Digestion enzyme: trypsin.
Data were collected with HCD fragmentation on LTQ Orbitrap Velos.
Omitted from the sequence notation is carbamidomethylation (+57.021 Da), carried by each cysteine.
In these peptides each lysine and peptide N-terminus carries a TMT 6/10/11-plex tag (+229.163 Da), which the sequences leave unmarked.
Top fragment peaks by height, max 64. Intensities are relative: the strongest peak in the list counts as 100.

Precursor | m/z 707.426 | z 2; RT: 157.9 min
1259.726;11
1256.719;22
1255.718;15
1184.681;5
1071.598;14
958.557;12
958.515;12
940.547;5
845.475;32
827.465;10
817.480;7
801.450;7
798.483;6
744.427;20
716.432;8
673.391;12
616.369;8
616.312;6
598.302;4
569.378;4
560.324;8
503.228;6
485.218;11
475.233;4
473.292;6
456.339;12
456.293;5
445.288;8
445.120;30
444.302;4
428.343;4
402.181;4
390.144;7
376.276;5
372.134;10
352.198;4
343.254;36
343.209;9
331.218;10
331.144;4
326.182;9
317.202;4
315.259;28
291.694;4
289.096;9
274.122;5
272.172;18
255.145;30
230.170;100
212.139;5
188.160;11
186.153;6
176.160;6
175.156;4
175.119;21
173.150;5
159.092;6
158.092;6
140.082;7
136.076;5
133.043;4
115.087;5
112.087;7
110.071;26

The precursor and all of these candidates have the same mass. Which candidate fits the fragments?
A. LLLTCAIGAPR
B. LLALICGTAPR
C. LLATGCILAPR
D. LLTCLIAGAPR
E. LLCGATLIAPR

E
Tally of matched b and y ions: 7 for A, 7 for B, 11 for C, 7 for D and 15 for E.

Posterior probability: 99%
Marked peaks: cleaved tag at 230.170 | b_1 at 343.254 | b_6 at 845.475 | y_2-17 at 255.145 | a_1 at 315.259 | y_1 at 175.119 | b_5 at 744.427 | y_2 at 272.172 | y_10 at 1071.598 | b_4 at 673.391 | b_2 at 456.339 | y_9 at 958.515 | b_7 at 958.557 | b_6-18 at 827.465 | y_3 at 343.209 | y_3-17 at 326.182 | int. CGA at 289.096 | b_3 at 616.369 | a_5 at 716.432 | immonium R-17 at 112.087 | int. CGAT at 390.144 | a_6 at 817.480 | y_8 at 798.483 | y_1-17 at 158.092 | b_7-18 at 940.547 | y_4 at 456.293 | int. LC at 274.122 | int. LCG at 331.144 | int. LCGA at 402.181 | y_5 at 569.378 | immonium C(cam) at 133.043 | a_2 at 428.343